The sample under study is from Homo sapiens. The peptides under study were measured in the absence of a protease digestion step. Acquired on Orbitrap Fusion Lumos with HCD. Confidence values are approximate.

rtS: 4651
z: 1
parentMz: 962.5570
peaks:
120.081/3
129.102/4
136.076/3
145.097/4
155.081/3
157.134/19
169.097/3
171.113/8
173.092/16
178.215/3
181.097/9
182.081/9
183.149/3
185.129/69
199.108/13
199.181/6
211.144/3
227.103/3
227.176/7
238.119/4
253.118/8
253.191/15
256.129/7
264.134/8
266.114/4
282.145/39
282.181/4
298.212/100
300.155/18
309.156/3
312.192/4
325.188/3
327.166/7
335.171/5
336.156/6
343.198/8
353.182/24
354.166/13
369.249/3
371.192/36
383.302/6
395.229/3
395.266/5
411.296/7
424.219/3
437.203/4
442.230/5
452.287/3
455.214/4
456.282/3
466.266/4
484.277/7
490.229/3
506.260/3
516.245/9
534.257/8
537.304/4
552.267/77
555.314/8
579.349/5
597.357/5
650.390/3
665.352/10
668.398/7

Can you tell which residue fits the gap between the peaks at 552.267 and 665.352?
It works out to 113.085, which fits leucine or isoleucine (L/I) (residue mass 113.084).

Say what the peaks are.
ion	m/z
y_1	182.081
y_2	253.118
y_3	354.166
y_4	455.214
y_5	552.267
y_6	665.352
b_2	185.129
b_3	298.212
b_4	411.296
y_3-H2O	336.156
y_4-H2O	437.203
y_5-H2O	534.257
a_2	157.134
a_4	383.302
internal-TA-CO	145.097
internal-TA-H2O	155.081
internal-PT-CO	171.113
internal-TA	173.092
internal-PT-H2O	181.097
internal-LP-CO	183.149
internal-PT	199.108
internal-IL-CO	199.181
internal-LP	211.144
internal-IL	227.176
internal-PTT-H2O	282.145
internal-PTT	300.155
internal-LPT	312.192
internal-PTTA	371.192
imm. Y	136.076

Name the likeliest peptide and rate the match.
AILLPTTAY, 99%

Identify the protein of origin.
Probable imidazolonepropionase (AMDHD1, Q96NU7), residues 302 to 310.

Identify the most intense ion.
The peak at m/z 298.212 belongs to b_3, i.e. the first 3 residues (AIL), charge 1+.

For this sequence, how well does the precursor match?
m/z (calc) = 962.5557; error = +1.3 ppm.

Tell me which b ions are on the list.
b2, b3 and b4.